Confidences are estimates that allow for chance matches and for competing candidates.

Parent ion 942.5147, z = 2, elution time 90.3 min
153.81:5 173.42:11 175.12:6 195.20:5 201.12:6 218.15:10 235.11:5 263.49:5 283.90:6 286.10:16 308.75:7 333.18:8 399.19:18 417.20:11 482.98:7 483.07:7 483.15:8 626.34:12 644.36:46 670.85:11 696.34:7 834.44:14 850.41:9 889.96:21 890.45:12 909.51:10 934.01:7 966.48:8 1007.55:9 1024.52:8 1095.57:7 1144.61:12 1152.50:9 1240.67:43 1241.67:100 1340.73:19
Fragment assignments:
644.36,b6
1240.67,y12
399.19,b4-18
286.10,b3-18
626.34,b6-18
417.20,b4
218.15,y2
333.18,y3
934.01,prec-17(2+)
201.12,y2-17
Peptide: DTSLKVPHGAYGIIVDAK (about even)
Neutral mass: 1883.015 Da

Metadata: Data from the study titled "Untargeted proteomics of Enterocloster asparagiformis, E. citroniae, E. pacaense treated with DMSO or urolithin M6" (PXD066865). Recorded for this sample: material: cell lysate; treatment: vehicle (DMSO); time: 4 h. Digestion: trypsin. The mass spectrometer was Orbitrap Fusion.